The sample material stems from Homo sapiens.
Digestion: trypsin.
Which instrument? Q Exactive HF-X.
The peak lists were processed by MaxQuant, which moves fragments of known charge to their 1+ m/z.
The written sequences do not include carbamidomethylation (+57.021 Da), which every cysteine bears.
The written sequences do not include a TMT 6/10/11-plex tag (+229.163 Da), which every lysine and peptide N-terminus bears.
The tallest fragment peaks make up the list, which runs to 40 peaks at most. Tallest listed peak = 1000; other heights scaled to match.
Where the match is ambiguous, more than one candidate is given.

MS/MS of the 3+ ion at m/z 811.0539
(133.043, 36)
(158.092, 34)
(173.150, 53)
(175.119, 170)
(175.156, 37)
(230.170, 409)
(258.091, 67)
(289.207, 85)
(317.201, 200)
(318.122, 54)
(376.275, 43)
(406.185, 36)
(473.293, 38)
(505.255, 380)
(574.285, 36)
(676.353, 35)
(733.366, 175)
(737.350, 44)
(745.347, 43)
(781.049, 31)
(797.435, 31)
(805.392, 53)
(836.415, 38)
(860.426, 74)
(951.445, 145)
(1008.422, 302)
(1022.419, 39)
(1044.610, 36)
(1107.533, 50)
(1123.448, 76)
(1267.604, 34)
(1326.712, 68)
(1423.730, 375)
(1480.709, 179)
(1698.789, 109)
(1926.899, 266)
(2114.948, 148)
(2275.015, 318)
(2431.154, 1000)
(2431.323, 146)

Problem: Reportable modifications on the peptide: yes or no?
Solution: Yes - deamidation on N8.

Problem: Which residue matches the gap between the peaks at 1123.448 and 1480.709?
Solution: With a residue mass of 357.258, lysine (K) with a TMT 6/10/11-plex tag matches the gap of 357.261.

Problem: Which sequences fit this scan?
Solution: SPCYVDKN(+0.98)CDLDVACR
Estimated confidence: almost certain

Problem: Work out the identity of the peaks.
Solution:
2431.154 parent
230.170 intact tag
505.255 y4
1423.730 b8
1008.422 y8
1926.899 b12
317.201 b1
1480.709 y10
733.366 y6
175.119 y1
2114.948 y15
951.445 b6
1698.789 b10
289.207 a1
1123.448 y9
258.091 int. PC
318.122 y2-NH3
737.350 b4
473.293 int. DK
836.415 b5
574.285 b3
133.043 C(cam) immonium
406.185 y3
158.092 y1-NH3